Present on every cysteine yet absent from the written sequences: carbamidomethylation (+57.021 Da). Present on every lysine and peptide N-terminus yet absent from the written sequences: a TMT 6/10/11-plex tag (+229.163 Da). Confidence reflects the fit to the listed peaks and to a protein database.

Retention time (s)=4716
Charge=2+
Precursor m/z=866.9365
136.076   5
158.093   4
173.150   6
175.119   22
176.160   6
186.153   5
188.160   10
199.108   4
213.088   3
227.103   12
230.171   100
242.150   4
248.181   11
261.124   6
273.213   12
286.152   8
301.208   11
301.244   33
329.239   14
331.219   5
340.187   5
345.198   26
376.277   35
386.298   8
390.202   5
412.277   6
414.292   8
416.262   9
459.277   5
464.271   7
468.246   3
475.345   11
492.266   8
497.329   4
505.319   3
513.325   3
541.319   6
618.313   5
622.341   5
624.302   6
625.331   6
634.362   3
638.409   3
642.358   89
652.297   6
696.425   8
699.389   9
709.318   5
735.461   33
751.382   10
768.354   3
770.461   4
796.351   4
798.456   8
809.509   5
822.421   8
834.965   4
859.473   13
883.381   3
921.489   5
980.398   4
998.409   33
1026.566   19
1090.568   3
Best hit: DFCGSSDPYVK, firm
Molecular formula: C71[13C]8H119N15[15N]2O24S
Error: +2.4 ppm
Share of listed intensity explained: 40%
Bond coverage: 10 of 10
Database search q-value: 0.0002
Protein match: Synaptotagmin-6 (Syt6, Q9R0N8)
Protein positions: 261-271
Neutral mass: 1731.858 Da
Order not shown by the fragments: none
Ions assigned: 136.076: immonium Y; 230.171: intact tag; 345.198: b1; 376.277: y1; 464.271: a2; 475.345: y2; 492.266: b2; 624.302: a3; 638.409: y3; 652.297: b3; 709.318: b4; 735.461: y4; 768.354: a5; 796.351: b5; 883.381: b6; 980.398: b7-H2O; 998.409: b7
Further peaks fit a co-eluting peptide: VM(ox)ETGVIDPEIQR (2+), giving 175.119: y1; 416.262: y3; 642.358: y5; 1026.566: y9; 1090.568: b8

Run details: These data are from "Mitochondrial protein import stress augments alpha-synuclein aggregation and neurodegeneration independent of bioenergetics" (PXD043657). Organism of origin: Mus musculus. The sample: material: spinal cord, Triton X-100 insoluble fraction; extract: 0.5% Triton X-100 insoluble fraction. Cleaved with trypsin. The peptides were measured on Orbitrap Fusion Lumos.